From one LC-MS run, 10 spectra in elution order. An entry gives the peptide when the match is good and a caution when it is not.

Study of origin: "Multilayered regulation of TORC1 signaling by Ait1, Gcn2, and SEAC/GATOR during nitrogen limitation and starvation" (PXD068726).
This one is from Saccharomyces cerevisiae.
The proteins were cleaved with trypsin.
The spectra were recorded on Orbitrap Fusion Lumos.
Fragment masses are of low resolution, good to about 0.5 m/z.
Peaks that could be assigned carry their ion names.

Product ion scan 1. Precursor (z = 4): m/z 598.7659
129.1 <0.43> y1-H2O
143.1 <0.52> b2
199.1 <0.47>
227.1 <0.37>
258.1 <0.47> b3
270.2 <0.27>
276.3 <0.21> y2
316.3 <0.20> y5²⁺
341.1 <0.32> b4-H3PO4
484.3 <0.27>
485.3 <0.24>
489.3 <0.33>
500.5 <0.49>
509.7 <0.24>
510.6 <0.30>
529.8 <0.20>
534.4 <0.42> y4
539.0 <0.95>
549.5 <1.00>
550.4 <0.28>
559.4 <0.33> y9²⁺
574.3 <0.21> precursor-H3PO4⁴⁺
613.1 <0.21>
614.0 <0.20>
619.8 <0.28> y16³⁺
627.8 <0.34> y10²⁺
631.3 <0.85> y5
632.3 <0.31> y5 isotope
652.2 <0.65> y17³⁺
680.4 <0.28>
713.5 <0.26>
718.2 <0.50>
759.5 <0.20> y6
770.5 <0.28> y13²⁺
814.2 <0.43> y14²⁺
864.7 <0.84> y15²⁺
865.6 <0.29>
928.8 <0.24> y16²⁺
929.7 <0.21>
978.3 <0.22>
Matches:
#1 AADT(+79.97)PETSDAVHTEQKPEEEK | 0.90
Explained intensity: 50%
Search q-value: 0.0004
Species: Saccharomyces cerevisiae
Observed mass: 2391.034 Da

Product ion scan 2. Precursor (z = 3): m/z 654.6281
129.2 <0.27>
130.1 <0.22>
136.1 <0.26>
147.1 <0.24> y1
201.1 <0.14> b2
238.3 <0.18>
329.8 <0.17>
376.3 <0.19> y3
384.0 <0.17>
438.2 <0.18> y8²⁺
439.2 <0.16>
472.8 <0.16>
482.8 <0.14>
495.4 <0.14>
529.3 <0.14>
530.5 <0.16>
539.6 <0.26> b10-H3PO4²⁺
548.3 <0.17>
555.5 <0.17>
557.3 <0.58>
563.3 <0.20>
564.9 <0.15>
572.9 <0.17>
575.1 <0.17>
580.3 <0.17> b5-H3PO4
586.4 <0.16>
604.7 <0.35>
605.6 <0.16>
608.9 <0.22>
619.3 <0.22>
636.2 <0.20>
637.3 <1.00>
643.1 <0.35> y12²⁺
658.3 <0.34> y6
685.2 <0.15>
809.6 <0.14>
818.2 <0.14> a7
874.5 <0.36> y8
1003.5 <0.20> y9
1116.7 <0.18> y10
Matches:
#1 LSS(+79.97)ET(+79.97)PALESEGPQTKK | 0.85
#2 LS(+79.97)SET(+79.97)PALESEGPQTKK | 0.10
Explained intensity: 30%
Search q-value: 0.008
Species: Saccharomyces cerevisiae
Observed mass: 1960.862 Da

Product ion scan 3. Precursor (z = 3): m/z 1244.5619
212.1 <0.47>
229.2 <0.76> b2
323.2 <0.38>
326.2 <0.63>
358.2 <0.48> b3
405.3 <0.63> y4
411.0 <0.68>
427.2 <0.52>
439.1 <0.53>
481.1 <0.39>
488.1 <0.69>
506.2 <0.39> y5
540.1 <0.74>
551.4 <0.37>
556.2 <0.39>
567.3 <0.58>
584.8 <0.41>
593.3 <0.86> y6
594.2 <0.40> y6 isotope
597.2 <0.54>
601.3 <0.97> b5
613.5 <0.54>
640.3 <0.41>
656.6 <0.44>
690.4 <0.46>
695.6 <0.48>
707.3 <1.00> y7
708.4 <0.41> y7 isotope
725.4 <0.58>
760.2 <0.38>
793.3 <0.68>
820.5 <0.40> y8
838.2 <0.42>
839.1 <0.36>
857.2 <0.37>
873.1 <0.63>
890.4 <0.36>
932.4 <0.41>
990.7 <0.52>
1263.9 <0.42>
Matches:
#1 NNENESNAITPNNIQQDNSVSNDNGNNINSTSNGK | 0.90
Explained intensity: 30%
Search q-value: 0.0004
Species: Saccharomyces cerevisiae
Observed mass: 3730.664 Da

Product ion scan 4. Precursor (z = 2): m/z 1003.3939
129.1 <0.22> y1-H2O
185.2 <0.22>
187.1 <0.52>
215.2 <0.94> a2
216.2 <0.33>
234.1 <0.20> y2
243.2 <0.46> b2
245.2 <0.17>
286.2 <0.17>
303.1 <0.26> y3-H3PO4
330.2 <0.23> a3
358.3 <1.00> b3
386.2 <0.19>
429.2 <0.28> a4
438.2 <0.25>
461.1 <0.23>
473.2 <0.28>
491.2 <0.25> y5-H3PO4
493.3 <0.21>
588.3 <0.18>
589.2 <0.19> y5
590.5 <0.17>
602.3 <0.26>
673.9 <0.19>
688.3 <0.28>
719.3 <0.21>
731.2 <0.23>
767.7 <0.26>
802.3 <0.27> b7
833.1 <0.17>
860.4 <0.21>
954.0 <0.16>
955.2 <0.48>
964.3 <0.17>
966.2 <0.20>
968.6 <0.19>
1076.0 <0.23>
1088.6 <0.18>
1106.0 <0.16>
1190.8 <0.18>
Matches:
#1 LEDVDDDDIEEESTS(+79.97)SK | 0.50
#2 LEDVDDDDIEEES(+79.97)TSSK | 0.15
#3 LEDVDDDDIEEESTSS(+79.97)K | 0.10
#4 LEDVDDDDIEEEST(+79.97)SSK | 0.10
Species: Saccharomyces cerevisiae
Observed mass: 2004.773 Da

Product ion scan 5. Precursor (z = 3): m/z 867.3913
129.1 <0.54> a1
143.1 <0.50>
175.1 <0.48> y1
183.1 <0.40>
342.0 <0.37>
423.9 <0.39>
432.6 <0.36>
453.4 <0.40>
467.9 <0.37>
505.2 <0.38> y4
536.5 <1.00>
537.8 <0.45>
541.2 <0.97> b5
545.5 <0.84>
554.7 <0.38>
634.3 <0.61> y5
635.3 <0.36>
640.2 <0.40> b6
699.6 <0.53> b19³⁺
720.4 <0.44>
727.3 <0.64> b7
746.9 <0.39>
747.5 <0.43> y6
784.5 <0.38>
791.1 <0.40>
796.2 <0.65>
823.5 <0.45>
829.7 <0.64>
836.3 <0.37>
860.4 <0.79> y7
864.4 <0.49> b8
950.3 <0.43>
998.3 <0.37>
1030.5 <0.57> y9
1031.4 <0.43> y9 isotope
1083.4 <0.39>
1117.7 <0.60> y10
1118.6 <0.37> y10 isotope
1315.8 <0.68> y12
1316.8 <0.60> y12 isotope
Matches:
#1 RTAPDVSHSS(+79.97)S(+79.97)PTSGILIEENSR | 0.35
#2 RTAPDVSHS(+79.97)SS(+79.97)PTSGILIEENSR | 0.35
#3 RTAPDVSHSSS(+79.97)PT(+79.97)SGILIEENSR | 0.10
#4 RTAPDVSHSSS(+79.97)PTS(+79.97)GILIEENSR | 0.05
#5 anything else | 0.15
Species: Saccharomyces cerevisiae
Observed mass: 2599.152 Da

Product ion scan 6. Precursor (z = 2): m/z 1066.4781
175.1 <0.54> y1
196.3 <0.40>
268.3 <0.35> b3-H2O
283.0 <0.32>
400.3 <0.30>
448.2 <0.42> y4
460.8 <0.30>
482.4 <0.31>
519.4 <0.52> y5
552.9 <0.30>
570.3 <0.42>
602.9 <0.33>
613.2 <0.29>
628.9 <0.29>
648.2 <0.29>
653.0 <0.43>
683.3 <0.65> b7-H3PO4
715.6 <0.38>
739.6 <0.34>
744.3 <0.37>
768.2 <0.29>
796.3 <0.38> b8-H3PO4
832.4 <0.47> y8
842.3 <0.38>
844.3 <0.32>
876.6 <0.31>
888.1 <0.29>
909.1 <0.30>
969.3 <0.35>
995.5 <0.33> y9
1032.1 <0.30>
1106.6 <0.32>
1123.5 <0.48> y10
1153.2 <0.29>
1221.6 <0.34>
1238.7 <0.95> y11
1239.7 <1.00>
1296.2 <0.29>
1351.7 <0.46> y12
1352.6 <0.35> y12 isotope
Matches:
#1 IATS(+79.97)QEAIDQYNAQATGDR | 0.55
#2 IAT(+79.97)SQEAIDQYNAQATGDR | 0.30
Species: Saccharomyces cerevisiae
Observed mass: 2130.942 Da

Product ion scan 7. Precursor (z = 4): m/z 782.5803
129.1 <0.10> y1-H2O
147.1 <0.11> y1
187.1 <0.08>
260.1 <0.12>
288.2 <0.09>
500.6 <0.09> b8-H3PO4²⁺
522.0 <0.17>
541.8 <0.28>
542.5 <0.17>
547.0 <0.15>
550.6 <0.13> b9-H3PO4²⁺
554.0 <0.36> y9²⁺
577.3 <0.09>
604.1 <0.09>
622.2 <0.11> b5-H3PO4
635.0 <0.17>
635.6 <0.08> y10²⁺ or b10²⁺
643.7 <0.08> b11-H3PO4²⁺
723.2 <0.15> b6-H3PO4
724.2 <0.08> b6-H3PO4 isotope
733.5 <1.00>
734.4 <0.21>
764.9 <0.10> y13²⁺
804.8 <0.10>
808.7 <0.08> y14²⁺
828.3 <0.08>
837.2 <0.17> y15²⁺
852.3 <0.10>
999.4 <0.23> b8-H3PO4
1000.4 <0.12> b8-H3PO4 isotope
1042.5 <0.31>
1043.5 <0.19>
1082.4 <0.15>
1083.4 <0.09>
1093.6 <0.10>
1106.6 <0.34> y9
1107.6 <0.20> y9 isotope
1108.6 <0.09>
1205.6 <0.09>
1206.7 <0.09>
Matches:
#1 (+42.01)-S(+79.97)DEEHTFETADAGSSATYPM(+15.99)QC(+57.02)SALRK | 0.70
#2 (+42.01)-SDEEHT(+79.97)FETADAGSSATYPM(+15.99)QC(+57.02)SALRK | 0.15
#3 (+42.01)-SDEEHTFET(+79.97)ADAGSSATYPM(+15.99)QC(+57.02)SALRK | 0.05
Species: Saccharomyces cerevisiae
Observed mass: 3126.292 Da

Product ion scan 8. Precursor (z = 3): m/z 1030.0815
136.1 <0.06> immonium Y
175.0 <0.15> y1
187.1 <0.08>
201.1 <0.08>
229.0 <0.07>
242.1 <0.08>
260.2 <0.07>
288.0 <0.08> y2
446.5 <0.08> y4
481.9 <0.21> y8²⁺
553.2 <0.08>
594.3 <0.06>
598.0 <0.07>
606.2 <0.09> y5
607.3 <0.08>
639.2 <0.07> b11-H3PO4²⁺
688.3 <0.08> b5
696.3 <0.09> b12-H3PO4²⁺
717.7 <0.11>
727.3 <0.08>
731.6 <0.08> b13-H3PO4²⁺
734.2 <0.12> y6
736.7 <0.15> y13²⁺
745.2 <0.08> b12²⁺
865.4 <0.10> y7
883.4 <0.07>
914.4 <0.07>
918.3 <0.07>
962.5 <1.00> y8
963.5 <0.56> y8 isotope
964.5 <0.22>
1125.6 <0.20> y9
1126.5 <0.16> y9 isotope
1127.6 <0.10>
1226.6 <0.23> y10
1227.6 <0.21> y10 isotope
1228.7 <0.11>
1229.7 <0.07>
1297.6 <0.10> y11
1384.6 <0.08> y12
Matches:
#1 M(+15.99)S(+79.97)DEEHTFETADAGSSATYPMQC(+57.02)SALR | 0.60
#2 M(+15.99)SDEEHT(+79.97)FETADAGSSATYPMQC(+57.02)SALR | 0.20
#3 M(+15.99)SDEEHTFET(+79.97)ADAGSSATYPMQC(+57.02)SALR | 0.15
Species: Saccharomyces cerevisiae
Observed mass: 3087.223 Da

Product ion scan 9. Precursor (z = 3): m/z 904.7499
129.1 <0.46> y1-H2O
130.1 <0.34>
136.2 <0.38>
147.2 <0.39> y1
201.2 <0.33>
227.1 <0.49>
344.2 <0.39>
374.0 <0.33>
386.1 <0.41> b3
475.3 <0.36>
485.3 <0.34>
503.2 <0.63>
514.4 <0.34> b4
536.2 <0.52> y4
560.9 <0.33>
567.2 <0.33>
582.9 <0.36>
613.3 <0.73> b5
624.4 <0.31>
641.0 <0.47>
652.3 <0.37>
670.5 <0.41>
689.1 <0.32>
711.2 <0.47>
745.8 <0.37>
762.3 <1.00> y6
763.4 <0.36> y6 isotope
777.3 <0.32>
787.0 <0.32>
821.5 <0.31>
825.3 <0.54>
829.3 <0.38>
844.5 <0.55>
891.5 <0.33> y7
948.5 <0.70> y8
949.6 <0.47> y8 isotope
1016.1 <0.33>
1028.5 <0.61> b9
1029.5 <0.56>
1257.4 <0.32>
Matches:
#1 KPC(+57.02)QVANDDIDDLS(+79.97)LGEPEFEIK | 0.90
Explained intensity: 37%
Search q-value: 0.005
Species: Saccharomyces cerevisiae
Observed mass: 2711.228 Da

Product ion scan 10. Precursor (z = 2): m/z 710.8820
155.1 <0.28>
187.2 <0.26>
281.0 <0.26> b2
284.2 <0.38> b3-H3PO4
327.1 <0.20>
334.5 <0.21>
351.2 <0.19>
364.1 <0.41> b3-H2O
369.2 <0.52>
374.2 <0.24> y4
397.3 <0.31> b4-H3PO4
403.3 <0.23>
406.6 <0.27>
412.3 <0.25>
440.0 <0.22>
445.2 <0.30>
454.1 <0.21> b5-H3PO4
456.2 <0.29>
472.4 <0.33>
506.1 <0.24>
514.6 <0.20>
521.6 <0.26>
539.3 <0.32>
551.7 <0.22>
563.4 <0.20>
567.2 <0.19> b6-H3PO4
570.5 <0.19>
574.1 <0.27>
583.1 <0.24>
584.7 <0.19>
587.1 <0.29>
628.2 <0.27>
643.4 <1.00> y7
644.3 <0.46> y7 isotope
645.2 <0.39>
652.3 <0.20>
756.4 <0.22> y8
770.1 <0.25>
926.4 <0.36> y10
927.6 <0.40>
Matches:
#1 S(+79.97)LTIGLIPGDGIGK | 0.95
Explained intensity: 34%
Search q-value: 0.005
Species: Saccharomyces cerevisiae
Observed mass: 1419.749 Da